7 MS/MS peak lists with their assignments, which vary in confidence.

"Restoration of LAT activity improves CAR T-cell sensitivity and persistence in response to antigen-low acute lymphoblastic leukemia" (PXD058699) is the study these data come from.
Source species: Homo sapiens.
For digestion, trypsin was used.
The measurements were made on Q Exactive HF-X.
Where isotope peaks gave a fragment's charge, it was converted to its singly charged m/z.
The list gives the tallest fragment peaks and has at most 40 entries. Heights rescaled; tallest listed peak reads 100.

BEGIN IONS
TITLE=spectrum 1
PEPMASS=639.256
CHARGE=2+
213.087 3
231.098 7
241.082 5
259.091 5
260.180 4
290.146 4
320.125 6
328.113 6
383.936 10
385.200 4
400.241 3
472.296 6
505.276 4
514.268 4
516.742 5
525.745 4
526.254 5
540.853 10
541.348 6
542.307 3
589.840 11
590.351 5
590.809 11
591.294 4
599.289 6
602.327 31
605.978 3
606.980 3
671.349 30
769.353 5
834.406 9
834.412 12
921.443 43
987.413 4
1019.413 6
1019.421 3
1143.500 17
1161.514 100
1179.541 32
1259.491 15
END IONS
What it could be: {"EESYS[Phospho]PSKDR": "98%"}
Modified residues: phosphorylation on S5 | Molecular formula: C49H77N14O24P | Species: Homo sapiens
Peak labels:
| m/z | ion |
|---|---|
| 231.098 | a2 |
| 241.082 | b2-H2O |
| 259.091 | b2 |
| 290.146 | y2 |
| 328.113 | b3-H2O |
| 505.276 | y4 |
| 525.745 | y9-H3PO4++ |
| 602.327 | y5 |
| 671.349 | y6-H3PO4 |
| 834.412 | y7-H3PO4 |
| 921.443 | y8-H3PO4 |
| 1019.421 | y8 |

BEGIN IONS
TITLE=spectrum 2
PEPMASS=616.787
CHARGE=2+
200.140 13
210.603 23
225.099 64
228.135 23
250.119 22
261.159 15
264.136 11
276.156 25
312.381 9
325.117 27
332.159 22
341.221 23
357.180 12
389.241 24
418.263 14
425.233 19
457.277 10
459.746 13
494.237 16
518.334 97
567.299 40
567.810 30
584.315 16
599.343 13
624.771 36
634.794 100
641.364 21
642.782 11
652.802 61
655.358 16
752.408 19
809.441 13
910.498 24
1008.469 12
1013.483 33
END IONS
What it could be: {"SHSLS[Phospho]PSPVNK": "60%", "SHS[Phospho]LSPSPVNK": "30%"}
These differ only in where the modification sits.
Species: Homo sapiens
Peak labels (top candidate):
| m/z | ion |
|---|---|
| 225.099 | b2 |
| 261.159 | y2 |
| 457.277 | y4 |
| 494.237 | b5-H3PO4 |
| 567.810 | precursor-H3PO4++ |
| 641.364 | y6 |
| 910.498 | y9-H3PO4 |
| 1008.469 | y9 |

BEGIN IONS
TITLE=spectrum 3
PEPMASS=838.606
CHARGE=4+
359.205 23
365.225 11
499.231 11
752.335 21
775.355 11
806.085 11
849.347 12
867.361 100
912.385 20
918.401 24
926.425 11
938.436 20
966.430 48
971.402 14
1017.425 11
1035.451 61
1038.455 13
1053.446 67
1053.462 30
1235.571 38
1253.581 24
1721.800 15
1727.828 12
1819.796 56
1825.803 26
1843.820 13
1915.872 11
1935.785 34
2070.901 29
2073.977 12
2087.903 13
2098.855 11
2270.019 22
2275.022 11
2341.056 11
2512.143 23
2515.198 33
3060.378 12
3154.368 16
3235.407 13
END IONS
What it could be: {"SGSSHAPQDVSLSYPQHHVGNSS[Phospho]PTSTS[Phospho]PSR": "45%", "SGSSHAPQDVSLSYPQHHVGNS[Phospho]SPTSTS[Phospho]PSR": "15%", "SGSSHAPQDVSLSYPQHHVGNSS[Phospho]PTS[Phospho]TSPSR": "10%", "SGSSHAPQDVSLSYPQHHVGNSS[Phospho]PTST[Phospho]SPSR": "5%", "anything else": "25%"}
These differ only in where the modification sits.
Peak labels (top candidate):
| m/z | ion |
|---|---|
| 359.205 | y3 |
| 752.335 | b8 |
| 849.347 | b9-H2O |
| 867.361 | b9 |
| 912.385 | y8 |
| 938.436 | a10 |
| 966.430 | b10 |
| 1035.451 | b11-H2O |
| 1053.462 | b11 |
| 1235.571 | b13-H2O |
| 1253.581 | b13 |
| 1915.872 | b18 |
| 1935.785 | y17 |
| 2087.903 | y19-H3PO4 |
| 2098.855 | y18 |

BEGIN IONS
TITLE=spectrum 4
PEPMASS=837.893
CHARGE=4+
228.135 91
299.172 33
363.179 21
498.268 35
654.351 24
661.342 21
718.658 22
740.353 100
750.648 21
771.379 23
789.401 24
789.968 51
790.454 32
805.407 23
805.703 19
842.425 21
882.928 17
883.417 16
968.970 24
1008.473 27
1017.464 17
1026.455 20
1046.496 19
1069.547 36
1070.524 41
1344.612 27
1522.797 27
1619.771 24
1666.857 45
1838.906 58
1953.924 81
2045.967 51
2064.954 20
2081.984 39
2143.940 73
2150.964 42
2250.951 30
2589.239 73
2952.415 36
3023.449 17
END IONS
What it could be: {"LNAPQHPPVDVEDGDGSSQSSSALVHKPS[Phospho]ANK": "75%", "LNAPQHPPVDVEDGDGSSQSSS[Phospho]ALVHKPSANK": "5%", "anything else": "20%"}
These differ only in where the modification sits.
Peak labels (top candidate):
| m/z | ion |
|---|---|
| 228.135 | b2 |
| 299.172 | b3 |
| 363.179 | internal PQH |
| 498.268 | y5-H3PO4 |
| 654.351 | y13-H3PO4++ |
| 661.342 | b6 |
| 1017.464 | y29+++ |
| 1026.455 | y20++ |
| 1069.547 | b10 |
| 1344.612 | y26++ |
| 1522.797 | y15-H3PO4 |
| 1666.857 | y17-H3PO4 |
| 1838.906 | y19-H3PO4 |
| 1953.924 | y20-H3PO4 |
| 2952.415 | y29-H3PO4 |
| 3023.449 | y30-H3PO4 |

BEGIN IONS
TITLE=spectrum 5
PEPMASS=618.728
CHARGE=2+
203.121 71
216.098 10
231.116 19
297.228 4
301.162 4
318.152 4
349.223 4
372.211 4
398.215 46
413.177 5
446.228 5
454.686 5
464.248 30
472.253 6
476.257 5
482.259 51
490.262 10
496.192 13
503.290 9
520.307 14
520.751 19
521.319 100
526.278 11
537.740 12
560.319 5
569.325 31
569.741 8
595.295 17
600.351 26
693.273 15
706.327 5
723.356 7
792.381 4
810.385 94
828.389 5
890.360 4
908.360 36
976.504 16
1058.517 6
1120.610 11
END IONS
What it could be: {"MVSQS[Phospho]QPGS[Phospho]R": "95%"}
Modified residues: phosphorylation on S5 and phosphorylation on S9 | Molecular formula: C42H75N15O22P2S | Species: Homo sapiens
Peak labels:
| m/z | ion |
|---|---|
| 203.121 | a2 |
| 231.116 | b2 |
| 301.162 | y3-H3PO4 |
| 318.152 | b3 |
| 398.215 | y4-H3PO4 |
| 454.686 | y8-H3PO4++ |
| 496.192 | y4 |
| 526.278 | y5-H3PO4 |
| 569.741 | precursor-H3PO4++ |
| 693.273 | y6-H3PO4 |
| 908.360 | y8-H3PO4 |

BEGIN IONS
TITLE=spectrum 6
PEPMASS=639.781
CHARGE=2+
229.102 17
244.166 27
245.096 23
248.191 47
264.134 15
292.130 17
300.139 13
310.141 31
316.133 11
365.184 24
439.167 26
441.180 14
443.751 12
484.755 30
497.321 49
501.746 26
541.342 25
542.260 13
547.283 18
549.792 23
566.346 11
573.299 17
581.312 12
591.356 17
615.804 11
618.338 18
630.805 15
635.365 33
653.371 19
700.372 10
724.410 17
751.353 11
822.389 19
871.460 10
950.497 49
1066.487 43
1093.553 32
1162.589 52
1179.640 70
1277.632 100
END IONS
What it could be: {"[Gln->pyro-Glu]-QTPM[Oxidation]ASS[Phospho]PRPK": "98%"}
Modified residues: cyclisation to pyroglutamate on the N-terminus, oxidation on M4 and phosphorylation on S7 | Molecular formula: C50H84N15O20PS | Species: Homo sapiens
Peak labels:
| m/z | ion |
|---|---|
| 244.166 | y2 |
| 292.130 | b3-H2O |
| 310.141 | b3 |
| 316.133 | internal PM[Oxidation]A |
| 439.167 | b4-H2O |
| 484.755 | y9-H3PO4++ |
| 497.321 | y4 |
| 566.346 | y5-H3PO4 |
| 653.371 | y6-H3PO4 |
| 724.410 | y7-H3PO4 |
| 751.353 | y6 |
| 822.389 | y7 |
| 1066.487 | y9 |

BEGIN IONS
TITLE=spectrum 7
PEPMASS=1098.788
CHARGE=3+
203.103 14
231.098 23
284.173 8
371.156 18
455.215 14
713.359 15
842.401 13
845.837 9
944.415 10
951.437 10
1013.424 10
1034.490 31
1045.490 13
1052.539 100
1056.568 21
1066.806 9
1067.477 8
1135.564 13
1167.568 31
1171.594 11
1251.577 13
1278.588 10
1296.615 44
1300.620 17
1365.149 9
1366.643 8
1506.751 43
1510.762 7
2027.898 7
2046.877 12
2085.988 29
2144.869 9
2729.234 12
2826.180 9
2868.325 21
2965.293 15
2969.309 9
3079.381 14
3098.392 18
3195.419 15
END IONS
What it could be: {"TEAS[Phospho]PESM[Oxidation]LSPS[Phospho]HGSNPIEDPLEAETQHK": "35%", "TEAS[Phospho]PESM[Oxidation]LS[Phospho]PSHGSNPIEDPLEAETQHK": "35%", "TEAS[Phospho]PESM[Oxidation]LSPSHGS[Phospho]NPIEDPLEAETQHK": "15%", "anything else": "15%"}
These differ only in where the modification sits.
Species: Homo sapiens
Peak labels (top candidate):
| m/z | ion |
|---|---|
| 203.103 | a2 |
| 231.098 | b2 |
| 284.173 | y2 |
| 371.156 | b4-H3PO4 |
| 455.215 | internal PIED |
| 713.359 | y6 |
| 842.401 | y7 |
| 1034.490 | y19-H3PO4++ |
| 1052.539 | y9 |
| 1167.568 | y10 |
| 1251.577 | y23-H3PO4++ |
| 1278.588 | y11-H2O |
| 1296.615 | y11 |
| 1506.751 | y13 |
| 2144.869 | b20-H3PO4 |